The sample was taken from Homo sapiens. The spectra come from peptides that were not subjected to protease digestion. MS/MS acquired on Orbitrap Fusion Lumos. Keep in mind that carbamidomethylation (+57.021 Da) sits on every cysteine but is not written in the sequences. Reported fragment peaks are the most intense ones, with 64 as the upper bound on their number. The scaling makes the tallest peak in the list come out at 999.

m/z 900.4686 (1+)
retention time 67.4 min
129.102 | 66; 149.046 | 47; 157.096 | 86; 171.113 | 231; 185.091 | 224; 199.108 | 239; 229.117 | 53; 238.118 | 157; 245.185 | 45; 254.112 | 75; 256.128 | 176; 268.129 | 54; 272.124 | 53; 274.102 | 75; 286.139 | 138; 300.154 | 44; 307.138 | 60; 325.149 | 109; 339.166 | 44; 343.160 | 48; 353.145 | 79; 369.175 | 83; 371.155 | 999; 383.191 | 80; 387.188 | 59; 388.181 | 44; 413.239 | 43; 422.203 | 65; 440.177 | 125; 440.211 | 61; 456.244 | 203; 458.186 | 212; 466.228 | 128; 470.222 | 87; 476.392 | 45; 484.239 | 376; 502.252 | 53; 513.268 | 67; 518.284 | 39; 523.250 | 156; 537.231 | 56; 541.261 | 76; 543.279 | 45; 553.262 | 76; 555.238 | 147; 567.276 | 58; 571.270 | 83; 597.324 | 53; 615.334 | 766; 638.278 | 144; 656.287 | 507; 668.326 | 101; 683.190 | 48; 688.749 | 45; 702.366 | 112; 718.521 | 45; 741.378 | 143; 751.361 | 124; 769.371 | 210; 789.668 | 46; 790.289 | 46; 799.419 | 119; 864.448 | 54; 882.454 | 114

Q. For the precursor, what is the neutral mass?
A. The expression (m/z − 1.00728) × 1 evaluates to 899.461 Da.

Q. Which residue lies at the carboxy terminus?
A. L/I, that is, leucine or isoleucine.

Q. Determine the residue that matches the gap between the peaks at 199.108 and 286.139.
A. The spacing comes out at 87.031. That corresponds to serine (S), residue mass 87.032.

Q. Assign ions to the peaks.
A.
245.19 → y2 +LL
518.28 → y5 +SAD
615.33 → y6 +P
702.37 → y7 +S
799.42 → y8 +P
199.11 → b2 +TP
286.14 → b3 +S
383.19 → b4 +P
470.22 → b5 +S
541.26 → b6 +A
656.29 → b7 +D
769.37 → b8 +L
413.24 → y4-H2O
597.32 → y6-H2O
523.25 → b6-H2O
638.28 → b7-H2O
751.36 → b8-H2O
171.11 → a2
513.27 → a6
741.38 → a8
882.45 → prec-H2O
238.12 → int PSA-H2O
254.11 → int SPS-H2O
256.13 → int PSA
272.12 → int SPS
274.10 → int SAD
300.15 → int ADL
343.16 → int SPSA
369.18 → int PSPS
371.16 → int PSAD
387.19 → int SADL
440.21 → int PSPSA
484.24 → int PSADL
555.24 → int PSPSAD

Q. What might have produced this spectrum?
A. TPSPSADLL
Conf.: 99%

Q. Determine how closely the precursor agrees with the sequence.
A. Computed m/z 900.4673, giving +1.5 ppm error.

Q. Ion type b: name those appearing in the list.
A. b2, b3, b4, b5, b6, b7 and b8.

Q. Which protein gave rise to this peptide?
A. AP-2 complex subunit alpha-1 (AP2A1, O95782), residues 653 to 661; the same sequence is also encoded elsewhere (other genes: 1).

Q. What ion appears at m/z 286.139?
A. m/z 286.139 represents b3, namely the first 3 residues (TPS), charge 1+.